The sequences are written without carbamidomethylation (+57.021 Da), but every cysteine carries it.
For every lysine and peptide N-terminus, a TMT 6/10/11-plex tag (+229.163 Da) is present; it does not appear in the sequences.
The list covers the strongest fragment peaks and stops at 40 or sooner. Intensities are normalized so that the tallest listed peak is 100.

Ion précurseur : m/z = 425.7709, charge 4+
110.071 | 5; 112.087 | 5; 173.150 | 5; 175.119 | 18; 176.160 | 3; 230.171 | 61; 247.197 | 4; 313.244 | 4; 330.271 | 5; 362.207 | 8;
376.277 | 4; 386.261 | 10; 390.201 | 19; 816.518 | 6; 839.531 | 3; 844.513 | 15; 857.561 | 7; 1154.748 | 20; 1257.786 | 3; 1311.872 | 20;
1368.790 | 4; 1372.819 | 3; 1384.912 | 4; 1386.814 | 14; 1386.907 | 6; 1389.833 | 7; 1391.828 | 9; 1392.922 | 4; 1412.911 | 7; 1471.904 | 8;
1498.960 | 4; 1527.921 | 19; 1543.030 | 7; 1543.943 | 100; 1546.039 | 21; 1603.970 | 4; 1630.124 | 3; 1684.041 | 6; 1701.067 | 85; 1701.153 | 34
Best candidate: CPKPLKNR 90%
Precursor mass error: +0.5 ppm | Explained intensity: 23% | Cleavages seen: 3 of 7
Fragment annotation: 112.087: imm R-NH3; 175.119: y1; 230.171: tag ion; 362.207: a1; 390.201: b1; 816.518: a3; 839.531: y5-NH3; 844.513: b3

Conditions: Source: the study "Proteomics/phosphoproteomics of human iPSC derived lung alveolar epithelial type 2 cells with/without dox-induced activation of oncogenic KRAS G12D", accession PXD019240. The biological material was derived from Homo sapiens. Conditions of this sample: strain: iPSC line with NKX2-1 GFP and SFTPC tdTomato reporters; material: iPSC-derived alveolar epithelial type 2 cells; genotype: doxycycline-inducible KRAS G12D in AAVS1; extract: phosphopeptide enrichment; tmt mix: doxycycline vs vehicle. Digestion protease: trypsin. MS instrument: Q Exactive HF-X. The peak lists were processed by MaxQuant, which moves fragments of known charge to their 1+ m/z.